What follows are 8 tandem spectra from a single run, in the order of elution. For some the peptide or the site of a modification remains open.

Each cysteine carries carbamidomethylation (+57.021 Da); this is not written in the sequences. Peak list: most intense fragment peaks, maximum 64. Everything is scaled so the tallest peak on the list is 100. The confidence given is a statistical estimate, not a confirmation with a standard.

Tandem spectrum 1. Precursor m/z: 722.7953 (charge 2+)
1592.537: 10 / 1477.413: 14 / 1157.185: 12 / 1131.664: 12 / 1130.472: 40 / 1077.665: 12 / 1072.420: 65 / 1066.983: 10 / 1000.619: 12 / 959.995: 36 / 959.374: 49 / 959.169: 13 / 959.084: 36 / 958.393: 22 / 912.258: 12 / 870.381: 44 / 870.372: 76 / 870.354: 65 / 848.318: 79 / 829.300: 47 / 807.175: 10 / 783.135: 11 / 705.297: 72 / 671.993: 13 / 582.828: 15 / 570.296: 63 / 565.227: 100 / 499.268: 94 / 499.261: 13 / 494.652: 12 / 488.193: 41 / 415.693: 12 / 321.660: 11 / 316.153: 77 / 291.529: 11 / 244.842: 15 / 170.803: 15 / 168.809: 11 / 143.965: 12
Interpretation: DSLGDSGY[+79.9663]ASQHK
Conf.: 98%
Alternatives: nothing close
Fragment ions:
1592.537: 10 n/a / 1477.413: 14 n/a / 1157.185: 12 n/a / 1131.664: 12 n/a / 1130.472: 40 n/a / 1077.665: 12 n/a / 1072.420: 65 y9 / 1066.983: 10 n/a / 1000.619: 12 n/a / 959.995: 36 n/a / 959.374: 49 n/a / 959.169: 13 n/a / 959.084: 36 n/a / 958.393: 22 n/a / 912.258: 12 n/a / 870.381: 44 n/a / 870.372: 76 n/a / 870.354: 65 y7 / 848.318: 79 n/a / 829.300: 47 n/a / 807.175: 10 n/a / 783.135: 11 n/a / 705.297: 72 n/a / 671.993: 13 n/a / 582.828: 15 n/a / 570.296: 63 y5 / 565.227: 100 y10^2 / 499.268: 94 n/a / 499.261: 13 y4 / 494.652: 12 n/a / 488.193: 41 b5 / 415.693: 12 n/a / 321.660: 11 n/a / 316.153: 77 b3 / 291.529: 11 n/a / 244.842: 15 n/a / 170.803: 15 n/a / 168.809: 11 n/a / 143.965: 12 n/a

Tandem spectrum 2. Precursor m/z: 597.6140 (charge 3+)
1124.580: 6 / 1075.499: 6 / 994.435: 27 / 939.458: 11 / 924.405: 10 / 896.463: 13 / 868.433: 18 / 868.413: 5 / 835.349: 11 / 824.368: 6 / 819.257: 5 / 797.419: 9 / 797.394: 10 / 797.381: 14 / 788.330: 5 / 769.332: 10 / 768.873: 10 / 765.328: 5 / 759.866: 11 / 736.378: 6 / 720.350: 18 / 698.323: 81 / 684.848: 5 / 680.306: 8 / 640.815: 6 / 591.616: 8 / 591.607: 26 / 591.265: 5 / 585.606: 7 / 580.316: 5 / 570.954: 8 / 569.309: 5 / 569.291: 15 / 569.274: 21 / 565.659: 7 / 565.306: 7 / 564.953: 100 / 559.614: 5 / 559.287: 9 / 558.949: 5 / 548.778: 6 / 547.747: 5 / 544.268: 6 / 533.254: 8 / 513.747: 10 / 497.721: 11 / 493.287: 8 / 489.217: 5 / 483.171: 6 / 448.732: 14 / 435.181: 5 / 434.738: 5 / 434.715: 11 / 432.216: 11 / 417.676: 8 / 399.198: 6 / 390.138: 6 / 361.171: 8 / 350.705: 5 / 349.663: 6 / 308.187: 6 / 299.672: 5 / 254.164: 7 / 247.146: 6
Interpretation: RPAS[+79.9663]VSSSAAVEHEQR
Conf.: 90%
Alternatives: nothing close
Fragment ions:
1124.580: 6 b12-H3PO4 / 1075.499: 6 b11-H2O / 994.435: 27 b10 / 939.458: 11 y8 / 924.405: 10 n/a / 896.463: 13 b10-H3PO4 / 868.433: 18 y7 / 868.413: 5 n/a / 835.349: 11 b8-NH3 / 824.368: 6 n/a / 819.257: 5 n/a / 797.419: 9 n/a / 797.394: 10 y6 / 797.381: 14 n/a / 788.330: 5 n/a / 769.332: 10 y14^2 / 768.873: 10 y15-H3PO4^2 / 765.328: 5 b7 / 759.866: 11 b15-H3PO4^2 / 736.378: 6 n/a / 720.350: 18 y14-H3PO4^2 / 698.323: 81 y5 / 684.848: 5 n/a / 680.306: 8 b13^2 / 640.815: 6 n/a / 591.616: 8 n/a / 591.607: 26 parent-H2O^3 / 591.265: 5 b5 / 585.606: 7 n/a / 580.316: 5 b6-H3PO4 / 570.954: 8 n/a / 569.309: 5 n/a / 569.291: 15 n/a / 569.274: 21 y4 / 565.659: 7 n/a / 565.306: 7 n/a / 564.953: 100 parent-H3PO4^3 / 559.614: 5 n/a / 559.287: 9 n/a / 558.949: 5 n/a / 548.778: 6 n/a / 547.747: 5 n/a / 544.268: 6 n/a / 533.254: 8 n/a / 513.747: 10 y9^2 / 497.721: 11 b10^2 / 493.287: 8 b5-H3PO4 / 489.217: 5 b10-NH3^2 / 483.171: 6 n/a / 448.732: 14 b10-H3PO4^2 / 435.181: 5 n/a / 434.738: 5 n/a / 434.715: 11 y7^2 / 432.216: 11 y3 / 417.676: 8 b8-H2O^2 / 399.198: 6 y6^2 / 390.138: 6 n/a / 361.171: 8 int. VSSS / 350.705: 5 n/a / 349.663: 6 y5^2 / 308.187: 6 n/a / 299.672: 5 n/a / 254.164: 7 b2 / 247.146: 6 b5-H3PO4^2

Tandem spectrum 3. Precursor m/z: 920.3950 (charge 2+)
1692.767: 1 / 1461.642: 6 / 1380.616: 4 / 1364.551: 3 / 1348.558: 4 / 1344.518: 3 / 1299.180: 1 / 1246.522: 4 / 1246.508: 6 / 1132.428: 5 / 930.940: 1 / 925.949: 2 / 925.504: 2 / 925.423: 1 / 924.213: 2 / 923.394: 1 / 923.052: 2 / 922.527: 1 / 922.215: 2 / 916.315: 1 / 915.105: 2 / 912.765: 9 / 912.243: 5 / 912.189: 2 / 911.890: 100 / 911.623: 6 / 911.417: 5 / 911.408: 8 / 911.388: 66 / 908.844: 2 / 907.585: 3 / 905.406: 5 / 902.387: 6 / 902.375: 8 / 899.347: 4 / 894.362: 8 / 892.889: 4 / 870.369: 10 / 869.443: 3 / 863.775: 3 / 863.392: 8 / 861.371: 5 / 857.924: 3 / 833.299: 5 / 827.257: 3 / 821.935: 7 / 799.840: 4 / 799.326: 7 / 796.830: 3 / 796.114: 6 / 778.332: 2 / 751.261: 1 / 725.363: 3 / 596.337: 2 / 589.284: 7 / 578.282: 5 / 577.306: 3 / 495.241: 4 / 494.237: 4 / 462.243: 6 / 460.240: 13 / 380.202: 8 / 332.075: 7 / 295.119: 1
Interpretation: ELHNT[+79.9663]PYGTASEPSEK
Conf.: 70%
Alternatives: ELHNTPY[+79.9663]GTASEPSEK, 10%; ELHNTPYGTAS[+79.9663]EPSEK, 5%; something unlisted, 15%
Fragment ions (best match):
1692.767: 1 n/a / 1461.642: 6 n/a / 1380.616: 4 n/a / 1364.551: 3 n/a / 1348.558: 4 n/a / 1344.518: 3 n/a / 1299.180: 1 n/a / 1246.522: 4 n/a / 1246.508: 6 n/a / 1132.428: 5 n/a / 930.940: 1 n/a / 925.949: 2 n/a / 925.504: 2 n/a / 925.423: 1 n/a / 924.213: 2 n/a / 923.394: 1 n/a / 923.052: 2 n/a / 922.527: 1 n/a / 922.215: 2 n/a / 916.315: 1 n/a / 915.105: 2 n/a / 912.765: 9 n/a / 912.243: 5 n/a / 912.189: 2 n/a / 911.890: 100 parent-NH3^2 / 911.623: 6 n/a / 911.417: 5 n/a / 911.408: 8 n/a / 911.388: 66 parent-H2O^2 / 908.844: 2 n/a / 907.585: 3 n/a / 905.406: 5 y9 / 902.387: 6 n/a / 902.375: 8 n/a / 899.347: 4 n/a / 894.362: 8 n/a / 892.889: 4 n/a / 870.369: 10 n/a / 869.443: 3 n/a / 863.775: 3 n/a / 863.392: 8 n/a / 861.371: 5 n/a / 857.924: 3 n/a / 833.299: 5 n/a / 827.257: 3 n/a / 821.935: 7 n/a / 799.840: 4 n/a / 799.326: 7 y14^2 / 796.830: 3 n/a / 796.114: 6 n/a / 778.332: 2 n/a / 751.261: 1 n/a / 725.363: 3 n/a / 596.337: 2 n/a / 589.284: 7 y5 / 578.282: 5 n/a / 577.306: 3 n/a / 495.241: 4 n/a / 494.237: 4 b4 / 462.243: 6 n/a / 460.240: 13 y4 / 380.202: 8 n/a / 332.075: 7 n/a / 295.119: 1 n/a

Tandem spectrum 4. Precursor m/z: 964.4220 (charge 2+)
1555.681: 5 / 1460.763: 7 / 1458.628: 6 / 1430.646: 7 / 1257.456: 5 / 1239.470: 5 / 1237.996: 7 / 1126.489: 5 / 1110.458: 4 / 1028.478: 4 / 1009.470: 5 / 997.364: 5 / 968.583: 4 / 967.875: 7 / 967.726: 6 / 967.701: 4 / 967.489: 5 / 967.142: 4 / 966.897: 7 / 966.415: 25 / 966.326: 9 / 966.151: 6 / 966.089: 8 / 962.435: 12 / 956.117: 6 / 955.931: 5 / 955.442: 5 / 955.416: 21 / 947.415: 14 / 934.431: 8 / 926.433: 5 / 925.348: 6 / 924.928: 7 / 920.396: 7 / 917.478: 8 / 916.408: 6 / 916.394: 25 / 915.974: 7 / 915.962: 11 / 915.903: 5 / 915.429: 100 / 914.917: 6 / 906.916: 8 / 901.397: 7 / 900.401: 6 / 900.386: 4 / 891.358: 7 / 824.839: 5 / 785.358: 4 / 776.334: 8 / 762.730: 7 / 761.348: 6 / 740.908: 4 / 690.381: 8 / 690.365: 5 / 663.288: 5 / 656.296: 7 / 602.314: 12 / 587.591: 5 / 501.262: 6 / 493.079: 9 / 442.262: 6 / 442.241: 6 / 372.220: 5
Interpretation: SRPTS[+79.9663]EGSDIESTEPQK
Conf.: 40%
Alternatives: SRPTSEGS[+79.9663]DIESTEPQK, 40%; S[+79.9663]RPTSEGSDIESTEPQK, 15%
Fragment ions (best match):
1555.681: 5 b15-H3PO4 / 1460.763: 7 n/a / 1458.628: 6 b14-H3PO4 / 1430.646: 7 n/a / 1257.456: 5 n/a / 1239.470: 5 b11 / 1237.996: 7 n/a / 1126.489: 5 n/a / 1110.458: 4 b10 / 1028.478: 4 y9-H2O / 1009.470: 5 n/a / 997.364: 5 b9 / 968.583: 4 n/a / 967.875: 7 n/a / 967.726: 6 n/a / 967.701: 4 n/a / 967.489: 5 n/a / 967.142: 4 n/a / 966.897: 7 n/a / 966.415: 25 n/a / 966.326: 9 n/a / 966.151: 6 n/a / 966.089: 8 n/a / 962.435: 12 n/a / 956.117: 6 n/a / 955.931: 5 n/a / 955.442: 5 n/a / 955.416: 21 parent-H2O^2 / 947.415: 14 n/a / 934.431: 8 n/a / 926.433: 5 n/a / 925.348: 6 n/a / 924.928: 7 n/a / 920.396: 7 n/a / 917.478: 8 n/a / 916.408: 6 n/a / 916.394: 25 n/a / 915.974: 7 n/a / 915.962: 11 n/a / 915.903: 5 n/a / 915.429: 100 parent-H3PO4^2 / 914.917: 6 n/a / 906.916: 8 n/a / 901.397: 7 n/a / 900.401: 6 n/a / 900.386: 4 n/a / 891.358: 7 b16^2 / 824.839: 5 n/a / 785.358: 4 n/a / 776.334: 8 n/a / 762.730: 7 n/a / 761.348: 6 n/a / 740.908: 4 n/a / 690.381: 8 n/a / 690.365: 5 n/a / 663.288: 5 n/a / 656.296: 7 n/a / 602.314: 12 y5 / 587.591: 5 n/a / 501.262: 6 y4 / 493.079: 9 n/a / 442.262: 6 n/a / 442.241: 6 b4 / 372.220: 5 y3

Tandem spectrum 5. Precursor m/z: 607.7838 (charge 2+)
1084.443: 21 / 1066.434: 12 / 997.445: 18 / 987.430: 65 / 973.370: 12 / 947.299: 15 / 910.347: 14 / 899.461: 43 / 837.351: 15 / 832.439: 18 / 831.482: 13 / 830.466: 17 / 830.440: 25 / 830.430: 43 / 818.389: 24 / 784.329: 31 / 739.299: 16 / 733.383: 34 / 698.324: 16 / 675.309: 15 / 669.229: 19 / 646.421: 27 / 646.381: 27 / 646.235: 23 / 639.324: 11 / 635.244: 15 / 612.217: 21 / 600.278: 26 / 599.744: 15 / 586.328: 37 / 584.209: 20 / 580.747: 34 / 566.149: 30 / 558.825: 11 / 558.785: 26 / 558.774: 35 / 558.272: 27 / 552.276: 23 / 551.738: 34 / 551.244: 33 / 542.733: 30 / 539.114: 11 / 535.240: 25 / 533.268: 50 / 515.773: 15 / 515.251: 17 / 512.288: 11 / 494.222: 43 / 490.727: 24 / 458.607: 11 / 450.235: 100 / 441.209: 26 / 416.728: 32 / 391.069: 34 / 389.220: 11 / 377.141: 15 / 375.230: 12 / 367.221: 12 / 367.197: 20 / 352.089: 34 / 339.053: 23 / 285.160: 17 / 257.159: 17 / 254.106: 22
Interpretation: INGY[+79.9663]TGPGTVR
Conf.: 85%
Alternatives: INGYT[+79.9663]GPGTVR, 15%
Fragment ions (best match):
1084.443: 21 y10-NH3 / 1066.434: 12 n/a / 997.445: 18 n/a / 987.430: 65 y9 / 973.370: 12 n/a / 947.299: 15 n/a / 910.347: 14 n/a / 899.461: 43 n/a / 837.351: 15 n/a / 832.439: 18 n/a / 831.482: 13 n/a / 830.466: 17 n/a / 830.440: 25 n/a / 830.430: 43 n/a / 818.389: 24 n/a / 784.329: 31 n/a / 739.299: 16 n/a / 733.383: 34 n/a / 698.324: 16 n/a / 675.309: 15 n/a / 669.229: 19 b6-NH3 / 646.421: 27 n/a / 646.381: 27 n/a / 646.235: 23 n/a / 639.324: 11 n/a / 635.244: 15 n/a / 612.217: 21 b5-NH3 / 600.278: 26 n/a / 599.744: 15 n/a / 586.328: 37 y6 / 584.209: 20 n/a / 580.747: 34 n/a / 566.149: 30 n/a / 558.825: 11 n/a / 558.785: 26 parent-H3PO4^2 / 558.774: 35 n/a / 558.272: 27 n/a / 552.276: 23 n/a / 551.738: 34 n/a / 551.244: 33 y10^2 / 542.733: 30 y10-NH3^2 / 539.114: 11 n/a / 535.240: 25 n/a / 533.268: 50 n/a / 515.773: 15 n/a / 515.251: 17 n/a / 512.288: 11 y5-NH3 / 494.222: 43 y9^2 / 490.727: 24 n/a / 458.607: 11 n/a / 450.235: 100 n/a / 441.209: 26 n/a / 416.728: 32 n/a / 391.069: 34 n/a / 389.220: 11 n/a / 377.141: 15 n/a / 375.230: 12 y3 / 367.221: 12 n/a / 367.197: 20 n/a / 352.089: 34 n/a / 339.053: 23 n/a / 285.160: 17 b3 / 257.159: 17 a3 / 254.106: 22 n/a

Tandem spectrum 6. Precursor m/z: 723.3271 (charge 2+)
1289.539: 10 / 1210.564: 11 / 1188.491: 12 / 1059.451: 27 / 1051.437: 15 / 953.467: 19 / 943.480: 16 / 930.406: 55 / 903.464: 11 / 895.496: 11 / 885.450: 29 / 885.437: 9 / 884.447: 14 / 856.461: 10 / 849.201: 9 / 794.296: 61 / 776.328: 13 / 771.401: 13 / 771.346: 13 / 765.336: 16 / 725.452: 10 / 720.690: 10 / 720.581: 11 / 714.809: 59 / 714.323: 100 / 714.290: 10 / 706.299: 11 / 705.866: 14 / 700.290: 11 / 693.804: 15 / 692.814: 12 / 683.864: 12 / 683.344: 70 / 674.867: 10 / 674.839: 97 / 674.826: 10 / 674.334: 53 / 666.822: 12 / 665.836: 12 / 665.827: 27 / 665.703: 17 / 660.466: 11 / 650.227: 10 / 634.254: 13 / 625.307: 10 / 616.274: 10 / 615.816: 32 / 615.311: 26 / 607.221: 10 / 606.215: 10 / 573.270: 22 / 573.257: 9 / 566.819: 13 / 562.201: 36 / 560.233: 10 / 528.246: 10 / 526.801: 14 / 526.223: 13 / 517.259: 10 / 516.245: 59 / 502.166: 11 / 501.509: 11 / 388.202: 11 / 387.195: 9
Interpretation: RTEEGPTLSY[+79.9663]GR
Conf.: 95%
Alternatives: nothing close
Fragment ions:
1289.539: 10 y11 / 1210.564: 11 n/a / 1188.491: 12 y10 / 1059.451: 27 y9 / 1051.437: 15 n/a / 953.467: 19 b9-H2O / 943.480: 16 n/a / 930.406: 55 y8 / 903.464: 11 n/a / 895.496: 11 n/a / 885.450: 29 n/a / 885.437: 9 n/a / 884.447: 14 b8 / 856.461: 10 n/a / 849.201: 9 n/a / 794.296: 61 n/a / 776.328: 13 y6 / 771.401: 13 n/a / 771.346: 13 n/a / 765.336: 16 n/a / 725.452: 10 n/a / 720.690: 10 n/a / 720.581: 11 n/a / 714.809: 59 parent-NH3^2 / 714.323: 100 parent-H2O^2 / 714.290: 10 n/a / 706.299: 11 n/a / 705.866: 14 n/a / 700.290: 11 n/a / 693.804: 15 n/a / 692.814: 12 n/a / 683.864: 12 n/a / 683.344: 70 n/a / 674.867: 10 n/a / 674.839: 97 n/a / 674.826: 10 n/a / 674.334: 53 parent-H3PO4^2 / 666.822: 12 n/a / 665.836: 12 n/a / 665.827: 27 n/a / 665.703: 17 n/a / 660.466: 11 n/a / 650.227: 10 n/a / 634.254: 13 n/a / 625.307: 10 n/a / 616.274: 10 n/a / 615.816: 32 n/a / 615.311: 26 n/a / 607.221: 10 n/a / 606.215: 10 n/a / 573.270: 22 n/a / 573.257: 9 b5 / 566.819: 13 n/a / 562.201: 36 y4 / 560.233: 10 n/a / 528.246: 10 n/a / 526.801: 14 n/a / 526.223: 13 n/a / 517.259: 10 n/a / 516.245: 59 b4 / 502.166: 11 n/a / 501.509: 11 n/a / 388.202: 11 n/a / 387.195: 9 b3

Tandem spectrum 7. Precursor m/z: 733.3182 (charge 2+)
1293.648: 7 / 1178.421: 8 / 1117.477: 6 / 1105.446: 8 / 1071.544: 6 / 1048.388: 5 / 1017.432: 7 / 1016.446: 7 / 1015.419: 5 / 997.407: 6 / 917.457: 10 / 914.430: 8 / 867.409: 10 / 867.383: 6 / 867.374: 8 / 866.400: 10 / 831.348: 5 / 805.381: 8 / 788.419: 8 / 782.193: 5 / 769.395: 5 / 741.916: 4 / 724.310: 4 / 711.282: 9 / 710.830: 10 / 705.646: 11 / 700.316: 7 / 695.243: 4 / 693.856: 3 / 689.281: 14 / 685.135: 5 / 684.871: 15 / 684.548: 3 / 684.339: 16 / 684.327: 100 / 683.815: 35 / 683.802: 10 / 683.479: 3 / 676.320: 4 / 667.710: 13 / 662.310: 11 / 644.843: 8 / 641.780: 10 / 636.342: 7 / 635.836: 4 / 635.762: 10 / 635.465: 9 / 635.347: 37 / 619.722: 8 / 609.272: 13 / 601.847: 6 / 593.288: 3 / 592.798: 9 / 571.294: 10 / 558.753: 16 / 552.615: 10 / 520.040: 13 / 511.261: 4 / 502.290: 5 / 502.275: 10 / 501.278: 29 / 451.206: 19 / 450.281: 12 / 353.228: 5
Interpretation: IRT[+79.9663]PSYS[+79.9663]PTQR
Conf.: 45%
Alternatives: IRT[+79.9663]PSY[+79.9663]SPTQR, 40%; something unlisted, 15%
Fragment ions (best match):
1293.648: 7 n/a / 1178.421: 8 y9-H2O / 1117.477: 6 n/a / 1105.446: 8 n/a / 1071.544: 6 n/a / 1048.388: 5 n/a / 1017.432: 7 n/a / 1016.446: 7 n/a / 1015.419: 5 y8 / 997.407: 6 y8-H2O / 917.457: 10 y8-H3PO4 / 914.430: 8 n/a / 867.409: 10 n/a / 867.383: 6 n/a / 867.374: 8 b7-H3PO4 / 866.400: 10 n/a / 831.348: 5 y6 / 805.381: 8 n/a / 788.419: 8 n/a / 782.193: 5 n/a / 769.395: 5 n/a / 741.916: 4 n/a / 724.310: 4 parent-H2O^2 / 711.282: 9 n/a / 710.830: 10 n/a / 705.646: 11 n/a / 700.316: 7 n/a / 695.243: 4 n/a / 693.856: 3 n/a / 689.281: 14 n/a / 685.135: 5 n/a / 684.871: 15 n/a / 684.548: 3 n/a / 684.339: 16 n/a / 684.327: 100 parent-H3PO4^2 / 683.815: 35 n/a / 683.802: 10 n/a / 683.479: 3 n/a / 676.320: 4 n/a / 667.710: 13 n/a / 662.310: 11 n/a / 644.843: 8 n/a / 641.780: 10 n/a / 636.342: 7 n/a / 635.836: 4 n/a / 635.762: 10 n/a / 635.465: 9 n/a / 635.347: 37 n/a / 619.722: 8 n/a / 609.272: 13 n/a / 601.847: 6 n/a / 593.288: 3 n/a / 592.798: 9 n/a / 571.294: 10 n/a / 558.753: 16 n/a / 552.615: 10 n/a / 520.040: 13 n/a / 511.261: 4 n/a / 502.290: 5 n/a / 502.275: 10 n/a / 501.278: 29 y4 / 451.206: 19 b3 / 450.281: 12 b4-H3PO4 / 353.228: 5 b3-H3PO4

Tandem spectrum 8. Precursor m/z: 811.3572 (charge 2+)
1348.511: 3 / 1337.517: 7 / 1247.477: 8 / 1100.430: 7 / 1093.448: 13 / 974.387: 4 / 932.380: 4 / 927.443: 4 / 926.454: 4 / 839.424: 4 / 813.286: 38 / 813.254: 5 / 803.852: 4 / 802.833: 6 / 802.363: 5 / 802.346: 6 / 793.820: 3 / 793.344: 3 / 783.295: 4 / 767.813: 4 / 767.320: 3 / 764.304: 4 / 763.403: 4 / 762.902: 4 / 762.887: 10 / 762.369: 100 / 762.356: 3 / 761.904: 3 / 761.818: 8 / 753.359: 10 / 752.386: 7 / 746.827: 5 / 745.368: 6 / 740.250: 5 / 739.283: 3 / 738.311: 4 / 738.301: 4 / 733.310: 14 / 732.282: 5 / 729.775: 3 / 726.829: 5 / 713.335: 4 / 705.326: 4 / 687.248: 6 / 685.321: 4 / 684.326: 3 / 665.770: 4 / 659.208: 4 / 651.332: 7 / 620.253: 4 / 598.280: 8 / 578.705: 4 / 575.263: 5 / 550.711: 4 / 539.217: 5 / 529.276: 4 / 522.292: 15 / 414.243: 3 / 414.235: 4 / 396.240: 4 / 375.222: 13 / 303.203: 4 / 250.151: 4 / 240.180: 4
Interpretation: VGKEDS[+79.9663]SSTEFVEK
Conf.: 85%
Alternatives: VGKEDSS[+79.9663]STEFVEK, 10%
Fragment ions (best match):
1348.511: 3 n/a / 1337.517: 7 y11 / 1247.477: 8 b11 / 1100.430: 7 b10 / 1093.448: 13 y9 / 974.387: 4 n/a / 932.380: 4 n/a / 927.443: 4 n/a / 926.454: 4 y8 / 839.424: 4 y7 / 813.286: 38 n/a / 813.254: 5 n/a / 803.852: 4 n/a / 802.833: 6 parent-NH3^2 / 802.363: 5 n/a / 802.346: 6 parent-H2O^2 / 793.820: 3 n/a / 793.344: 3 n/a / 783.295: 4 b7 / 767.813: 4 n/a / 767.320: 3 n/a / 764.304: 4 n/a / 763.403: 4 n/a / 762.902: 4 n/a / 762.887: 10 n/a / 762.369: 100 parent-H3PO4^2 / 762.356: 3 n/a / 761.904: 3 n/a / 761.818: 8 y13^2 / 753.359: 10 n/a / 752.386: 7 y6 / 746.827: 5 n/a / 745.368: 6 n/a / 740.250: 5 n/a / 739.283: 3 n/a / 738.311: 4 n/a / 738.301: 4 b13^2 / 733.310: 14 y12^2 / 732.282: 5 n/a / 729.775: 3 b13-NH3^2 / 726.829: 5 n/a / 713.335: 4 n/a / 705.326: 4 n/a / 687.248: 6 n/a / 685.321: 4 b7-H3PO4 / 684.326: 3 y12-H3PO4^2 / 665.770: 4 n/a / 659.208: 4 n/a / 651.332: 7 y5 / 620.253: 4 n/a / 598.280: 8 b6-H3PO4 / 578.705: 4 n/a / 575.263: 5 b11-H3PO4^2 / 550.711: 4 b10^2 / 539.217: 5 n/a / 529.276: 4 n/a / 522.292: 15 y4 / 414.243: 3 n/a / 414.235: 4 b4 / 396.240: 4 n/a / 375.222: 13 y3 / 303.203: 4 n/a / 250.151: 4 n/a / 240.180: 4 n/a

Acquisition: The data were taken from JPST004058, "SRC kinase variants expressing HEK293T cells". This sample is of Homo sapiens origin. The sample: strain: HEK293T; material: cell lysate; extract: TiO2 phosphopeptide enrichment. enzyme=trypsin.